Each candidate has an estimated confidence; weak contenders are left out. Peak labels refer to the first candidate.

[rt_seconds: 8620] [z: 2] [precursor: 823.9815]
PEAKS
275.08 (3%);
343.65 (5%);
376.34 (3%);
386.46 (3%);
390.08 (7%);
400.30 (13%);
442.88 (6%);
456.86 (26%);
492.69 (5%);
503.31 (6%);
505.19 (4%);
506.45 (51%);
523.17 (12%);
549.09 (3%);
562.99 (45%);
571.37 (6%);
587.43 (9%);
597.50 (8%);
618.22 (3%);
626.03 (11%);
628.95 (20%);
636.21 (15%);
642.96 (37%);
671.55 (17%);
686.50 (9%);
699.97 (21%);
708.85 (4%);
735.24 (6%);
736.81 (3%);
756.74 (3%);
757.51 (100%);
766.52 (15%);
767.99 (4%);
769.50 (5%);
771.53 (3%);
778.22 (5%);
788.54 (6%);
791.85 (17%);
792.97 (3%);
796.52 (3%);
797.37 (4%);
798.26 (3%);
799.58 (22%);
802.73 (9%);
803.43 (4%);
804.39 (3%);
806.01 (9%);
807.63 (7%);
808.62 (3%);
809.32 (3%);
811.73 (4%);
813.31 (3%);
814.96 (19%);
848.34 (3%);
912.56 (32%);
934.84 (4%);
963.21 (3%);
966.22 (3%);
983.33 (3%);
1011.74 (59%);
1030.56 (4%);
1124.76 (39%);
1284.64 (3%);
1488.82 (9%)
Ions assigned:
523.17  y5
636.21  y6 +L
735.24  y7 +V
848.34  y8 +L
587.43  b1 +(tmt)-K(tmt)
686.50  b2 +V
799.58  b3 +L
912.56  b4 +L
1011.74  b5 +V
506.45  b5(2+)
1124.76  b6 +L
562.99  b6(2+)
642.96  b7(2+) +C(cam)
671.55  b8(2+) +G
699.97  b9(2+) +G
757.51  b10(2+) +D
505.19  y5-H2O
618.22  y6-H2O
771.53  a3
814.96  precursor-H2O(2+)
Peptide: (tmt)-K(tmt)VLLVLC(cam)GGDD, 0.99
Mods: a TMT 6/10/11-plex tag on the N-terminus, a TMT 6/10/11-plex tag on K1 and carbamidomethylation on C7
Chemical formula: C67[13C]8H129N15[15N]2O21S
Mass error: +0.3 ppm
Cleavages seen: 10 of 10
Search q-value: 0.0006

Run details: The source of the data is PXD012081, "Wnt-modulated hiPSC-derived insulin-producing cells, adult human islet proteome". Material from Homo sapiens was analysed. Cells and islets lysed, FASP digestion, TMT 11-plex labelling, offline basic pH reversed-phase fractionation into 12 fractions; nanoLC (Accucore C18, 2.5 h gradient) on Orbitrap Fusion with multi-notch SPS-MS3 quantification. Sample details: run type: fraction series; material: hiPSC-derived pancreatic endocrine cells and adult pancreatic islets (mixed in TMT pool); extract: basic pH reversed-phase peptide fraction. Peptides were generated by digestion with trypsin. Instrument: Orbitrap Fusion, CID. Expect fragment mass errors of up to 0.5 m/z.